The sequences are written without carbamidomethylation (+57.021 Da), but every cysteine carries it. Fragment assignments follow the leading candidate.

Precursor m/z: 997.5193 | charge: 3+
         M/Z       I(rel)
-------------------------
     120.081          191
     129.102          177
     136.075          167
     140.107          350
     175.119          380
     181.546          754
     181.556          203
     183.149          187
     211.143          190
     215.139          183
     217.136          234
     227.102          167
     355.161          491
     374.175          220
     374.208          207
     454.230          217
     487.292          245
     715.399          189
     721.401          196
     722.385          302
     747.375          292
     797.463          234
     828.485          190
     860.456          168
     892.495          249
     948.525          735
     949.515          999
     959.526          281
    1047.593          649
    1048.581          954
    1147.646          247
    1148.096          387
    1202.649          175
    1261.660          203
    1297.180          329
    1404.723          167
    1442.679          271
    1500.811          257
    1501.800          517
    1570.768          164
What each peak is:
175.12,y1+ +R
722.39,y6+
892.50,y8+ +GI
949.52,y9+ +G
1048.58,y10+ +V
1147.65,y11+ +V
1501.80,y14+ +PEQ
374.18,b3+ +LME
747.38,b6+ +PIY
860.46,b7+ +L
959.53,b8+ +V
217.14,a2+
183.15,internal-PI-CO
211.14,internal-PI
227.10,internal-EP
355.16,internal-PEQ
374.21,internal-PIY
454.23,internal-PEQV
487.29,internal-PIYL
715.40,internal-PIYLVE
136.08,immonium Y
Potential peptides:
1) LMEPIYLVEIQCPEQVVGGIYGVLN(+0.98)R (confidence 0.90)
Monoisotopic mass: 2989.5293 Da | Mass error: +2.3 ppm | Matched intensity: 54% | Source protein: Elongation factor 2 (EEF2, P13639) | Location: 740-765 | Precursor neutral mass: 2989.536 Da | Order taken from the database: L1-E3, P4-Y6, E9-C12, P13-Q15, G19-I20, Y21-N25

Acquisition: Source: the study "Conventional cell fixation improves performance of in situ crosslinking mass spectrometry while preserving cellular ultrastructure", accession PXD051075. Organisms in this study: Escherichia coli and Homo sapiens. Conditions of this sample: strain: A549; material: cells; treatment: 4% formaldehyde fixation; dose: 1 mM labeling reagent; time: 30 min labeling; medium: Ham's F-12K with 10% FBS. Proteins were digested with trypsin. MS/MS on Orbitrap Eclipse, fragmentation by HCD.